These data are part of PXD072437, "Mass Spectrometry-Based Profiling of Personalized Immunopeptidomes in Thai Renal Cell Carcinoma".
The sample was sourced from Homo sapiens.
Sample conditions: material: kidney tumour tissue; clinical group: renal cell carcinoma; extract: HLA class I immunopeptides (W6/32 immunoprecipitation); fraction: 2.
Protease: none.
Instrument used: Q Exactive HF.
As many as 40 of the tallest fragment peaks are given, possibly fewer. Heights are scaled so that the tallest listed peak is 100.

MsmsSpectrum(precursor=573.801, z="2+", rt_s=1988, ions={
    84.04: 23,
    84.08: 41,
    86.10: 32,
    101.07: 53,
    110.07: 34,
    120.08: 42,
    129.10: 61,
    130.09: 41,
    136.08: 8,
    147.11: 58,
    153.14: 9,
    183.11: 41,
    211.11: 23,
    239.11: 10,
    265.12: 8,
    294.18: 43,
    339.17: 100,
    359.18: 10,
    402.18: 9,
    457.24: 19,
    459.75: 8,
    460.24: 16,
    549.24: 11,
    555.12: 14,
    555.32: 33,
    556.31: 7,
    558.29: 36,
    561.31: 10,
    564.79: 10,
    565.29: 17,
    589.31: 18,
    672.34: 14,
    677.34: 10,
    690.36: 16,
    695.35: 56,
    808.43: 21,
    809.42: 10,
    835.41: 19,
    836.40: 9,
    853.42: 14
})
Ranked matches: {"[Gln->pyro-Glu]-QVQIHTYFK": "99%"}
Modifications: cyclisation to pyroglutamate on the N-terminus; Theoretical neutral mass: 1145.5869 Da; Explained intensity: 88%; Cleavages seen: 7 of 8; Measured neutral mass: 1145.587 Da; Residues the ladder does not order: Q1-V2
Fragment matches: y1 147.11 | y2 294.18 | y3 457.24 | y4 558.29 | y5 695.35 | y6 808.43 | b2 211.11 | b3 339.17 | b5 589.31 | b6 690.36 | b7 853.42 | y1-H2O 129.10 | y1-NH3 130.09 | y5-H2O 677.34 | y7-H2O++ 459.75 | b6-H2O 672.34 | b7-H2O 835.41 | a1 84.04 | a2 183.11 | a5 561.31 | precursor-H2O++ 564.79 | int HT 239.11 | int TY 265.12 | int HTY 402.18 | int HTYF 549.24 | immonium K-NH3 84.08 | immonium L/I 86.10 | immonium Q 101.07 | immonium H 110.07 | immonium F 120.08 | immonium Y 136.08